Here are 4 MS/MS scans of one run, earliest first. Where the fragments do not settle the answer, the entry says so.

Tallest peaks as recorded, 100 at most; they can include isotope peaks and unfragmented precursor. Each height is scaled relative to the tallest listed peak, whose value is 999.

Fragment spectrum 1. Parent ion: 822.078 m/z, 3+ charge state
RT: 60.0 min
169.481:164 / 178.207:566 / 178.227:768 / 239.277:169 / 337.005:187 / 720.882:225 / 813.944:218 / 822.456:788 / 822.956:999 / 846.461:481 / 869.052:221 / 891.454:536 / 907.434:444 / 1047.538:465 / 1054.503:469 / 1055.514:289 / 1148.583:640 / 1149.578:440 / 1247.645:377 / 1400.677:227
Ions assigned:
y(6)	891.454
y(8) +GV	1047.538
y(9) +T	1148.583
y(10) +V	1247.645
b(10)	907.434
b(11) +F	1054.503
b(14)-NH3	1400.677
b(11) 13C	1055.514
y(9) 13C	1149.578
Interpretation: GQQHASVGAAFYVTGVTNQK(+114.04)MR
Conf.: fairly confident, 90%
Source protein: Angiomotin (AMOT, Q4VCS5); Precursor neutral mass: 2463.212 Da

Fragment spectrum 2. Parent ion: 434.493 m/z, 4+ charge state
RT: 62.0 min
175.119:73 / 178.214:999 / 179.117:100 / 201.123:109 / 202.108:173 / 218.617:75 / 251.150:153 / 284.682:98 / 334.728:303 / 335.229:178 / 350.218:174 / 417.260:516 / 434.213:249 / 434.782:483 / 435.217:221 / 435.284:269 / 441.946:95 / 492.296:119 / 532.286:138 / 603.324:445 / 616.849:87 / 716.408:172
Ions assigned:
y(1) +R	175.119
y(3) +K(+114.04)D	532.286
y(4) +A	603.324
y(5) +I	716.408
b(2) +IH	251.150
b(3) +V	350.218
Interpretation: IHVLEAQDLIAK(+114.04)DR
Conf.: fairly confident, 90%
Source protein: Extended synaptotagmin-1 (ESYT1, Q9BSJ8); Precursor neutral mass: 1733.943 Da

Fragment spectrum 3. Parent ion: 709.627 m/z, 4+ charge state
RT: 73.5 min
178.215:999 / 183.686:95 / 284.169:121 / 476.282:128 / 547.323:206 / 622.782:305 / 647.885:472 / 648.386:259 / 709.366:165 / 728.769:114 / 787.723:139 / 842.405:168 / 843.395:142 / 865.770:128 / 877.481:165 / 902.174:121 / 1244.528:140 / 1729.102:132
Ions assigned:
y(2) +HK	284.169
y(10)²⁺	647.885
b(7)	842.405
y(10)²⁺ 13C	648.386
Interpretation: KIPQC(+57.02)SQLQEDVDPQK(+114.04)VAFLLHK
Conf.: tentative, 60%
Precursor neutral mass: 2834.479 Da

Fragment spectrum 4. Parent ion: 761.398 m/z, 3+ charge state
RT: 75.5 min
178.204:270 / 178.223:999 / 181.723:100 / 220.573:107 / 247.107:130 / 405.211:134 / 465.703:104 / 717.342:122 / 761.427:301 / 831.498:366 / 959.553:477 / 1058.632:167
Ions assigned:
y(3) +TER	405.211
y(7)	831.498
y(8) +Q	959.553
y(9) +V	1058.632
b(11)-H2O²⁺	717.342
Interpretation: QYFQTAEK(+114.04)NVQLSLLTER
Conf.: tentative, 60%
Precursor neutral mass: 2281.172 Da

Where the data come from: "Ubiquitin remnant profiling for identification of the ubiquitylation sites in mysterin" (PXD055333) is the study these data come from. The biological material was derived from Homo sapiens. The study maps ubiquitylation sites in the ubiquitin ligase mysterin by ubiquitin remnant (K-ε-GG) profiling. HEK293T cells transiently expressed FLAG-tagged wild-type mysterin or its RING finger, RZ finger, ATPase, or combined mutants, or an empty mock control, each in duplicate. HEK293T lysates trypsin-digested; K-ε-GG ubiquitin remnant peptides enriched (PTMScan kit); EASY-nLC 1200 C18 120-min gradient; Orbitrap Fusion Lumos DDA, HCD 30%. Sample details: strain: HEK293T; material: cells; extract: K-ε-GG ubiquitin remnant peptide enrichment. Proteins were proteolysed with trypsin. Note that the data were acquired on Orbitrap Fusion Lumos with HCD fragmentation.